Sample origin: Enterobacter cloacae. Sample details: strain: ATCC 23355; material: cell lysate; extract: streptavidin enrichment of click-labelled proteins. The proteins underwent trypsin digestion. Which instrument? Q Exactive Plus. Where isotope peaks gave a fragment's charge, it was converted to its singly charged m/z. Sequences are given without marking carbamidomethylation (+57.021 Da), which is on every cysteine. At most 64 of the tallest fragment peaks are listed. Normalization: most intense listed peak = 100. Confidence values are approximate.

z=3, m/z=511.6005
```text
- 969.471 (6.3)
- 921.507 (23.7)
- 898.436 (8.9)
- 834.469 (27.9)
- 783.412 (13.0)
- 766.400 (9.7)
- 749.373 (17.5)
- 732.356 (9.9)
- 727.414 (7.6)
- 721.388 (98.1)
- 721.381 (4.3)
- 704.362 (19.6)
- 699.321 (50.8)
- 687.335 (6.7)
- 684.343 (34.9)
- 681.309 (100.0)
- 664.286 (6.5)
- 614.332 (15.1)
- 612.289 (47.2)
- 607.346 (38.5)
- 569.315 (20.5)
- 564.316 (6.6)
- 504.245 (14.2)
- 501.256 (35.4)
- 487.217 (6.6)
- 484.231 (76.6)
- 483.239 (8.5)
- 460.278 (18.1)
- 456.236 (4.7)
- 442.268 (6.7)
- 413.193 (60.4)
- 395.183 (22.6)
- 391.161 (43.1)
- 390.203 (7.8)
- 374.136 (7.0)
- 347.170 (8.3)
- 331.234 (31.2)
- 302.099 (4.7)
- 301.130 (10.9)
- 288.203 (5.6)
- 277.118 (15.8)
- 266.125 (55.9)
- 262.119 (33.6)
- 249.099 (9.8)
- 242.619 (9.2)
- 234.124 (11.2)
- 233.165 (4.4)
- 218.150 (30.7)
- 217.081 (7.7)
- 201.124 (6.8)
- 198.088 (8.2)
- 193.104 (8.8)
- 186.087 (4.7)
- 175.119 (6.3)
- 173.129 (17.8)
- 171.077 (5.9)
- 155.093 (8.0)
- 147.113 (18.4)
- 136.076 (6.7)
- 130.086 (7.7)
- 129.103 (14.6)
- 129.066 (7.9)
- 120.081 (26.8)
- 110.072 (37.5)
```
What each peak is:
147.113: y1 +K
218.150: y2 +A
331.234: y3 +I
460.278: y4 +E
607.346: y5 +F
721.388: y6 +N
834.469: y7 +L
921.507: y8 +S
266.125: b2 +HQ
413.193: b3 +F
484.231: b4 +A
242.619: b4 2+
612.289: b5 +Q
699.321: b6 +S
129.103: y1-H2O
130.086: y1-NH3
201.124: y2-NH3
442.268: y4-H2O
704.362: y6-NH3
249.099: b2-NH3
395.183: b3-H2O
681.309: b6-H2O
456.236: a4
234.124: int NF-CO
262.119: int NF
277.118: int FE
347.170: int QFA
390.203: int FEI
391.161: int NFE
504.245: int LNFE
110.072: imm(H)
120.081: imm(F)
Potential peptides: {"HQFAQSLNFEIAK": "99%"}
Chemical formula: C70H105N19O20 | Calculated monoisotopic mass: 1531.7783 Da | Mass error: +0.9 ppm | Matched intensity: 75%